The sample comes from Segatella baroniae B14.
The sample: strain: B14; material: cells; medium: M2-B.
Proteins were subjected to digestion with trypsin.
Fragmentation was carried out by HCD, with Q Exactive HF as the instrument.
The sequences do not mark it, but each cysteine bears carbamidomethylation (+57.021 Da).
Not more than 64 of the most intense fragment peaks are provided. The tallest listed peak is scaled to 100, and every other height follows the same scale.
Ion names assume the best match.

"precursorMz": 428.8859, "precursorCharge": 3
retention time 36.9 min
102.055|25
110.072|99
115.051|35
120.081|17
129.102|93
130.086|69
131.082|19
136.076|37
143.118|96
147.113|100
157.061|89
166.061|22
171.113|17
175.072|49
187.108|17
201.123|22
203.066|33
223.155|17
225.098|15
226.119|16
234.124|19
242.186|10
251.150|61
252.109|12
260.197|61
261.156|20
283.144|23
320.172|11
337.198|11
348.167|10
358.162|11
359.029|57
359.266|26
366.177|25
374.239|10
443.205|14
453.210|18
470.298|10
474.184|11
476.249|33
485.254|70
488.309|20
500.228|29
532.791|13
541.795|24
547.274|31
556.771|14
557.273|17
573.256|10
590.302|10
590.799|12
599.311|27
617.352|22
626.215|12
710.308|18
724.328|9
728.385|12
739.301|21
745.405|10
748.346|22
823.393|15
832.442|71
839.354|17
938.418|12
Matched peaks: [(147.113, "y1"), (110.072, "immonium H"), (129.102, "y1-H2O"), (832.442, "y7"), (485.254, "y8(2+)"), (130.086, "y1-NH3"), (260.197, "y2"), (251.150, "internal LH"), (175.072, "a2"), (203.066, "b2"), (476.249, "y8-H2O(2+)"), (599.311, "y10(2+)"), (359.266, "y3"), (366.177, "internal DLH"), (102.055, "immonium E"), (541.795, "y9(2+)"), (617.352, "y5"), (488.309, "y4"), (453.210, "b4"), (223.155, "internal LH-CO"), (225.098, "internal HS"), (532.791, "y9-H2O(2+)"), (728.385, "y6-NH3"), (590.799, "y10-NH3(2+)"), (474.184, "internal SQEE"), (358.162, "internal EEV"), (590.302, "y10-H2O(2+)"), (745.405, "y6"), (242.186, "y2-H2O"), (470.298, "y4-H2O")]
Hits:
1) SDLHSQEEVLK, 0.99
Molecular formula: C54H89N15O21; Precursor error: +0.1 ppm; Neutral mass: 1283.636 Da